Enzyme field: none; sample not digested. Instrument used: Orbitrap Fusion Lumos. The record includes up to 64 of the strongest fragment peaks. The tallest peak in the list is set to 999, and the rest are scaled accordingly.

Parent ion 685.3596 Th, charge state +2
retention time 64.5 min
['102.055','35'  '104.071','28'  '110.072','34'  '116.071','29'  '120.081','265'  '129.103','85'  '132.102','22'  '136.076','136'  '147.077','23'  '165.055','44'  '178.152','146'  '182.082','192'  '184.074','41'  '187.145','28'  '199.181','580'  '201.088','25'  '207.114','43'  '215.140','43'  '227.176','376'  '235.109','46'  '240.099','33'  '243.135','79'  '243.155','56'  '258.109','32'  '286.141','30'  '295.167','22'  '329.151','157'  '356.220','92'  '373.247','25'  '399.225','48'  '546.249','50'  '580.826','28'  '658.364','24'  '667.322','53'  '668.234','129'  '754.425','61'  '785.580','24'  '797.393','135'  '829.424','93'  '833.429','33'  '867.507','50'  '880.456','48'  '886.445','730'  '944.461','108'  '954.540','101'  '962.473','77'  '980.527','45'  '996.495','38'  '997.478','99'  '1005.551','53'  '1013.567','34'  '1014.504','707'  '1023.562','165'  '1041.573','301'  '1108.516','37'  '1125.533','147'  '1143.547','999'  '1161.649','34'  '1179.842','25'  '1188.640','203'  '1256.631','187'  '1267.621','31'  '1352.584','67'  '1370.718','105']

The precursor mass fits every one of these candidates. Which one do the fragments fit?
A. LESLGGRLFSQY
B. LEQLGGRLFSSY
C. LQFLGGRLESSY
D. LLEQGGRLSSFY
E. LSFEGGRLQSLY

Best fit: D
For the b and y ions, the match counts are 4 for A, 8 for B, 3 for C, 14 for D and 4 for E.

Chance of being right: 99%
Fragment assignments: immonium E = 102.055 | immonium F = 120.081 | immonium Y = 136.076 | y1 = 182.082 | a2 = 199.181 | SF-CO internal = 207.114 | LE-CO internal = 215.140 | b2 = 227.176 | SF internal = 235.109 | EQ-H2O internal = 240.099 | LE internal = 243.135 | EQ internal = 258.109 | y2 = 329.151 | b3 = 356.220 | b7 = 754.425 | y7 = 829.424 | b8 = 867.507 | y8 = 886.445 | b9 = 954.540 | y9-H2O = 996.495 | y9-NH3 = 997.478 | y9 = 1014.504 | b10-H2O = 1023.562 | b10 = 1041.573 | y10-H2O = 1125.533 | y10 = 1143.547 | b11 = 1188.640 | y11 = 1256.631